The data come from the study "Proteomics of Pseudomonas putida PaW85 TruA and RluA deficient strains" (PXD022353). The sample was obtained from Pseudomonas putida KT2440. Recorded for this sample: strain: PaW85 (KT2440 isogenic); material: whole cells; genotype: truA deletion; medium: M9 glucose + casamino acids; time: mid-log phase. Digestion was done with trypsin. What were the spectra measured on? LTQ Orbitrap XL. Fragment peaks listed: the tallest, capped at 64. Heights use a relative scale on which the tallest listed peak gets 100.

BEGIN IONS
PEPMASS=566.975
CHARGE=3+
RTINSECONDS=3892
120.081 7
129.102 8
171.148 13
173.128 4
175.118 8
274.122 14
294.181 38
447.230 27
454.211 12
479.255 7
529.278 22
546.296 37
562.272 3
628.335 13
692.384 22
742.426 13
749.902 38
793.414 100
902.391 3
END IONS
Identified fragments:
| m/z | ion |
|---|---|
| 173.128 | a2 |
| 175.118 | y1 |
| 447.230 | y4 |
| 479.255 | b8 2+ |
| 529.278 | y5-NH3 |
| 546.296 | y5 |
| 628.335 | y11 2+ |
| 692.384 | y12 2+ |
| 742.426 | y7 |
| 749.902 | y13 2+ |
| 793.414 | y14 2+ |
Proposed peptide: ISDKLRDEPVVNSAR 99%
Modifications: none
Share of listed intensity explained: 75%
Bonds covered: 8 of 14
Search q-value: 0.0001
Protein: Negative regulator of flagellin synthesis (flgM, Q88EQ8)
Location: 59-73
Organism: Pseudomonas putida
Observed mass: 1697.903 Da